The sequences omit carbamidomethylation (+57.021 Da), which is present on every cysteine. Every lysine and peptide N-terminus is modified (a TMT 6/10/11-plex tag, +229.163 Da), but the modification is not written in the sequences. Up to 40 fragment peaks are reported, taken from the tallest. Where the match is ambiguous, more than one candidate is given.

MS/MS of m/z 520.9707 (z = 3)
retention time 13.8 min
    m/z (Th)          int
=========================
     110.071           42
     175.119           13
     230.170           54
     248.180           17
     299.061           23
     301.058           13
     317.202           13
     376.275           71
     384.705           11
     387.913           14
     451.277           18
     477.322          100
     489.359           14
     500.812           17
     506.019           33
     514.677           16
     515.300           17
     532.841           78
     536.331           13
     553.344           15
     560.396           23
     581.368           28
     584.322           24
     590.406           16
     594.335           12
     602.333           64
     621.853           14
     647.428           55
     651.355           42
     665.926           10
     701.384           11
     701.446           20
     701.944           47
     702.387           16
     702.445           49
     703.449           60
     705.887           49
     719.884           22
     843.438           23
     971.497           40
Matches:
  SPTSPSGAGLTK	0.99
Formula: C62[13C]8H119N15[15N]2O22
Calculated mass: 1559.8925 Da
Mass error: -1.4 ppm
From protein: Mitochondrial import inner membrane translocase subunit TIM50 (CTHT_0063440, G0SEE3)
Protein's organism: Chaetomium thermophilum
Precursor neutral mass: 1559.890 Da
Ions assigned:
ion	m/z
y1	376.275
y2	477.322
y3	590.406
y4	647.428
b1	317.202
b3	515.300
b4	602.333
b7	843.438
b9	971.497
b4-H2O	584.322
intact tag	230.170

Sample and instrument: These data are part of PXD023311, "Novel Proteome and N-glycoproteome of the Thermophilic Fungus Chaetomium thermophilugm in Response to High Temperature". Taxon: Thermochaetoides thermophila. Enzyme: trypsin. For these measurements the instrument was Q Exactive Plus and fragmentation was done by HCD.